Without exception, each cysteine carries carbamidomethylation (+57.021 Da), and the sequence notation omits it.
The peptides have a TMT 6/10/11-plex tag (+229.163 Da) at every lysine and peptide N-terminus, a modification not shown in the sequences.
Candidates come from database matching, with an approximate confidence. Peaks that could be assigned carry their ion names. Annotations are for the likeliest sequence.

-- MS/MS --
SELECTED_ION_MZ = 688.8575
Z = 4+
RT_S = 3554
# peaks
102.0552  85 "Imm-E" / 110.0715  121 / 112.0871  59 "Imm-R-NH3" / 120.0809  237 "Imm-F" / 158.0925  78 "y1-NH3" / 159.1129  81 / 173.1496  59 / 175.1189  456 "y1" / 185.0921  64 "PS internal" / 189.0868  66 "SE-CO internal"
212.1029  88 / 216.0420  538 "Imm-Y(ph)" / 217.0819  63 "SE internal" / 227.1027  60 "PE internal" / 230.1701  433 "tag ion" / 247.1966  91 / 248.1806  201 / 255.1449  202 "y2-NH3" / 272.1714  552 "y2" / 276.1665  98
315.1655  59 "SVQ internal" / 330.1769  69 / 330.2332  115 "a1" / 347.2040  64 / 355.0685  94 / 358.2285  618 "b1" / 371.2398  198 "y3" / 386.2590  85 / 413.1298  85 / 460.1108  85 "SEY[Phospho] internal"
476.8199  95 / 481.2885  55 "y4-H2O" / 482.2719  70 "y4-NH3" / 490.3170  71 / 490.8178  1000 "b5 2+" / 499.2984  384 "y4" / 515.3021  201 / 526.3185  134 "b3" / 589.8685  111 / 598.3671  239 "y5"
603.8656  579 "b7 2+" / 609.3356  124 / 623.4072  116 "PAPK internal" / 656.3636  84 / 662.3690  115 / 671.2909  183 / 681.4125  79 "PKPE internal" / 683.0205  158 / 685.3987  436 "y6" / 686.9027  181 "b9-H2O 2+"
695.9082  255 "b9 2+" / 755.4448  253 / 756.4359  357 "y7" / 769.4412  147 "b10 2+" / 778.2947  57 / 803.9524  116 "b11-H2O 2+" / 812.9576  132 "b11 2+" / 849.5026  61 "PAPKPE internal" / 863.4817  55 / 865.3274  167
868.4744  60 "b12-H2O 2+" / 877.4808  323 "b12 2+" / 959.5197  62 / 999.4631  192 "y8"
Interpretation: QPAPKPEPSFSEY[Phospho]ASVQVPR (99%)
Theoretical neutral mass: 2751.4039 Da | Error: -1.1 ppm | Share of listed intensity explained: 76% | Bonds covered: 15 of 19 | From protein: Tyrosine-protein phosphatase non-receptor type substrate 1 (SIRPA, P78324) | Position in protein: 484-503 | Precursor neutral mass: 2751.401 Da

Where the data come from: The sample derives from Homo sapiens. Proteins were digested with trypsin. The spectra were recorded with HCD fragmentation.